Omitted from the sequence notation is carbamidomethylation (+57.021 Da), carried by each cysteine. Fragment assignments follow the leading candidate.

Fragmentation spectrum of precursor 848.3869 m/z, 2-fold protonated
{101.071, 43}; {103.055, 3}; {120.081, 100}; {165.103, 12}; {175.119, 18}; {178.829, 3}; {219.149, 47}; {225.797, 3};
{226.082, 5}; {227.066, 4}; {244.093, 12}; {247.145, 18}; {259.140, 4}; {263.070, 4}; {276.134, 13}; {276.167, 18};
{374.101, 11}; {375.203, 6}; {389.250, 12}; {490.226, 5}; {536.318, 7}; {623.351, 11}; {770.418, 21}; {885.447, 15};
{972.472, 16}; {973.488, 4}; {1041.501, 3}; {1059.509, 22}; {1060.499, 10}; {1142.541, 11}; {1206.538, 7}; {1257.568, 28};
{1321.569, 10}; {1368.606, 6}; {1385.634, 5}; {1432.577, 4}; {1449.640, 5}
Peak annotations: y1 = 175.119; y2 = 276.167; y3 = 389.250; y4 = 536.318; y5 = 623.351; y6 = 770.418; y7 = 885.447; y8 = 972.472; y9 = 1059.509; y10 = 1206.538; y11 = 1321.569; y12 = 1449.640; b2 = 247.145; b3 = 375.203; b4 = 490.226; y2-NH3 = 259.140; y9-H2O = 1041.501; y10-CH4SO = 1142.541; y11-CH4SO = 1257.568; y12-CH4SO = 1385.634; a2 = 219.149; internal QD = 244.093; internal DM(ox) = 263.070; internal FQ = 276.134; Q immonium = 101.071; F immonium = 120.081
What it could be:
1. VFQDM(ox)SSDFSFITR | 99%
Modified residues: oxidation on M5 | Matched intensity: 88% | Bonds covered: 12 of 13 | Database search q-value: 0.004 | From protein: Large ribosomal subunit protein bL31B (rpmE2, Q0K929) | Species: Cupriavidus necator | Observed mass: 1694.759 Da | Order not fixed by the main ion series: V1-F2

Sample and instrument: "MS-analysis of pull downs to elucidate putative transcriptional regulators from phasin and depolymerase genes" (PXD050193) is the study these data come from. Source species: Cupriavidus necator H16. The sample: strain: Re2058/pCB113 (derived from H16); material: promoter pull-down eluate from crude protein extract; medium: mineral salts medium with canola oil and urea; treatment: promoter DNA pull-down. Protease used: trypsin. The instrument used was Q Exactive HF. Peaks come from MaxQuant's processed lists, in which most multiply charged fragments are given as 1+.